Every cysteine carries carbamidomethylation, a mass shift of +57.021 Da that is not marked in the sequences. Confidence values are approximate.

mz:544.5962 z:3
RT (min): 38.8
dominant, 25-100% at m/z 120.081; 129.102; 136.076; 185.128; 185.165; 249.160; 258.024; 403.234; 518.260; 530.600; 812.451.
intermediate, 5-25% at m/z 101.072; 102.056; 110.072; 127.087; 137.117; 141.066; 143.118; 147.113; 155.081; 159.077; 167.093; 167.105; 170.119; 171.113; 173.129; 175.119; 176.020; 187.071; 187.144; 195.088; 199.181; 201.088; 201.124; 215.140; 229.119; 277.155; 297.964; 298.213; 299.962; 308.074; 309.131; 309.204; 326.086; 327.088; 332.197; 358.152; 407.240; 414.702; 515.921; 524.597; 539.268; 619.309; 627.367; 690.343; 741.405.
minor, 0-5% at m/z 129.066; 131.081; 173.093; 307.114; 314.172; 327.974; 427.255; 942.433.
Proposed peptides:
* VIGHYAGEDATDAFR[Label:13C(6)15N(4)]	confident
PTMs: a heavy SILAC label on R15; Molecular formula: C65[13C]6H104N16[15N]4O24; Calculated monoisotopic mass: 1630.7615 Da; Precursor mass error: +3.2 ppm; Explained intensity: 36%; Residues whose order the peaks leave open: V1-H4, Y5-D9
What each peak is: [(185.13, "y1"), (332.20, "y2"), (403.23, "y3"), (518.26, "y4"), (619.31, "y5"), (690.34, "y6"), (407.24, "b4"), (942.43, "b9"), (185.17, "a2"), (358.15, "int. GHY"), (102.06, "immonium E"), (110.07, "immonium H"), (120.08, "immonium F"), (136.08, "immonium Y")]

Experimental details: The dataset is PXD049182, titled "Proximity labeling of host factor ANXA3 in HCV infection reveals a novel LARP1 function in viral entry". Conditions of this sample: organism: Homo sapiens; hepatitis C virus; strain: Huh7.5; material: cell lysate streptavidin pull-down; extract: biotinylated proteins, streptavidin enrichment, in-gel trypsin digest. Digestion: trypsin. Mass spectrometer: Q Exactive. Fragmentation method: HCD.